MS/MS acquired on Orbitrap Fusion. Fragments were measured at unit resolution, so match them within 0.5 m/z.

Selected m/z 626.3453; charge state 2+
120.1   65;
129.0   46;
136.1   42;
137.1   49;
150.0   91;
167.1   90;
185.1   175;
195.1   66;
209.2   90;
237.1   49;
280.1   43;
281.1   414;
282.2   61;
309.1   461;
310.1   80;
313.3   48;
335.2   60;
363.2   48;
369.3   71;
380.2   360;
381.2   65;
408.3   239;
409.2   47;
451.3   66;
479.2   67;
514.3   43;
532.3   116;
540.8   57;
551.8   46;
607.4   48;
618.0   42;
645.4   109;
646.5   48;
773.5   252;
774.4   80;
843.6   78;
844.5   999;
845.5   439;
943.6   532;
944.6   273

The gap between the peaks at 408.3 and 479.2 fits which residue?
Here the gap is 70.9, a match for alanine (A) with its residue mass of 71.0.

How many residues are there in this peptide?
It has 12 residues.

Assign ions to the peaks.
185.1,y1 +R[Label:13C(6)15N(4)]
369.3,y3 +AI
532.3,y4 +Y
645.4,y5 +I
773.5,y6 +Q
844.5,y7 +A
943.6,y8 +V
540.8,y9 2+ +H
309.1,b4
408.3,b5 +V
479.2,b6 +A
607.4,b7 +Q
167.1,y1-H2O
514.3,y4-H2O
281.1,a4
380.2,a5
451.3,a6
136.1,imm. Y
409.2,b5 M+1
646.5,y5 M+1
774.4,y6 M+1
845.5,y7 M+1
944.6,y8 M+1

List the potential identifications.
GGGHVAQIYAIR[Label:13C(6)15N(4)]
Est. probability: 99%
Next best: none in contention

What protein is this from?
Small ribosomal subunit protein uS9 (RPS16, P62249), residues 74 to 85.

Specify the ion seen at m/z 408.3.
The signal at m/z 408.3 corresponds to b5, namely the first 5 residues (GGGHV), charge 1+.

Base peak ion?
The peak at m/z 844.5 belongs to y7, i.e. the last 7 residues (AQIYAIR), charge 1+.